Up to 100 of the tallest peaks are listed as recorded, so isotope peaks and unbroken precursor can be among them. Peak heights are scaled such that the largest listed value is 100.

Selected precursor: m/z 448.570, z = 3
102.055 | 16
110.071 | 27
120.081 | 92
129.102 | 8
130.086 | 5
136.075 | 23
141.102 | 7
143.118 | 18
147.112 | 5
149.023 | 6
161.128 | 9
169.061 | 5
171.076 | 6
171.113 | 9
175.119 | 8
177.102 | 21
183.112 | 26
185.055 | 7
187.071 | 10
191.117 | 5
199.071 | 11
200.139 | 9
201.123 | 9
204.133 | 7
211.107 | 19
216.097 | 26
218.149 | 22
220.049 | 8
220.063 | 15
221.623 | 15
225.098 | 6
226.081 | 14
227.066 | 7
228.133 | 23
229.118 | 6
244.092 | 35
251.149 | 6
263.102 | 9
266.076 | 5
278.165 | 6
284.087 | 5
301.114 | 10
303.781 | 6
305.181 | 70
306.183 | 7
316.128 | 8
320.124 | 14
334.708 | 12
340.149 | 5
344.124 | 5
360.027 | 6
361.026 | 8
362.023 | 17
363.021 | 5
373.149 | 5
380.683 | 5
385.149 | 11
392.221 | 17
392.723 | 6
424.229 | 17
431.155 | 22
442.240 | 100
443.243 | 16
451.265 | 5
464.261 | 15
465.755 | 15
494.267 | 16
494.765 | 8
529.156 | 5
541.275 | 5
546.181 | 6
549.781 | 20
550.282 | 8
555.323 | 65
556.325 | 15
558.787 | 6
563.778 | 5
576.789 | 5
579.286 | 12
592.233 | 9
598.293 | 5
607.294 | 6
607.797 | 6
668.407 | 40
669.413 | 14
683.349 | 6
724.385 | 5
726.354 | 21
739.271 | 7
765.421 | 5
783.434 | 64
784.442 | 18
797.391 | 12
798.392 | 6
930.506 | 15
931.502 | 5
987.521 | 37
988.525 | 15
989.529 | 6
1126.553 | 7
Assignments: -
Best match: no reliable match

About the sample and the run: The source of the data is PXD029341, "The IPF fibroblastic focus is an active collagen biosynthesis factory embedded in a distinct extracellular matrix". Biological source: Homo sapiens. Conditions of this sample: material: lung tissue, laser capture microdissected; clinical group: idiopathic pulmonary fibrosis. Digestion enzyme: trypsin. Measured on Q Exactive HF (HCD).